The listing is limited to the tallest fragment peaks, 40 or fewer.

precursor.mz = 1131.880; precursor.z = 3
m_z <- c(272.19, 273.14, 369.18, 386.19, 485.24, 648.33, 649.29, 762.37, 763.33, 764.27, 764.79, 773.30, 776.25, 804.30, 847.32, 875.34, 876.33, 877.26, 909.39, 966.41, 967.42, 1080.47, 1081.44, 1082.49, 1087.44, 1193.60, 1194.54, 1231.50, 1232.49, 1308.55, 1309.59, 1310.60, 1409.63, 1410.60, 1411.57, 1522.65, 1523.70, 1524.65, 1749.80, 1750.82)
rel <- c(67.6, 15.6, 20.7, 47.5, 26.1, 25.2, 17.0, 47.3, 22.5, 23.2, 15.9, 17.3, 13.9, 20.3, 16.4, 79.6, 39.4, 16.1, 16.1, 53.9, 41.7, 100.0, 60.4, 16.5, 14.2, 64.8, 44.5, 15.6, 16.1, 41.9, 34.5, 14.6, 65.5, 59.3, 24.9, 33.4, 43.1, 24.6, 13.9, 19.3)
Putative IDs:
1. AAEYMTHAPN(+0.98)GSINSVGGIITDINGFNYVNPR (75%)
2. AAEYMTHAPNGSINSVGGIITDIN(+0.98)GFNYVNPR (5%)
3. none of these (20%)
Same sequence; the site is what is uncertain.
Measured neutral mass: 3392.618 Da
Marked peaks for the leading candidate:
- y2, 272.19
- y3, 386.19
- y4, 485.24
- y5, 648.33
- y6, 762.37
- y7, 909.39
- y8, 966.41
- y9, 1080.47
- y10, 1193.60
- y11, 1308.55
- y12, 1409.63
- y13, 1522.65
- y16, 1749.80
- b7, 804.30
- b8, 875.34
- b10, 1087.44
- b12, 1231.50
- b15++, 773.30
- y3-NH3, 369.18
- b15-H2O++, 764.27
- a7, 776.25
- a8, 847.32
- y6 13C, 763.33
- b8 13C, 876.33
- y8 13C, 967.42
- y9 13C, 1081.44
- y10 13C, 1194.54
- y11 13C, 1309.59
- y12 13C, 1410.60

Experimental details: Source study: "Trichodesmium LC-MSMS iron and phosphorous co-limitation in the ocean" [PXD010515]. This one is from Trichodesmium erythraeum IMS101. Sample details: strain: IMS101. Protease used: trypsin. Acquisition was done on Orbitrap Fusion. MS2 resolution: low (0.5 m/z tolerance).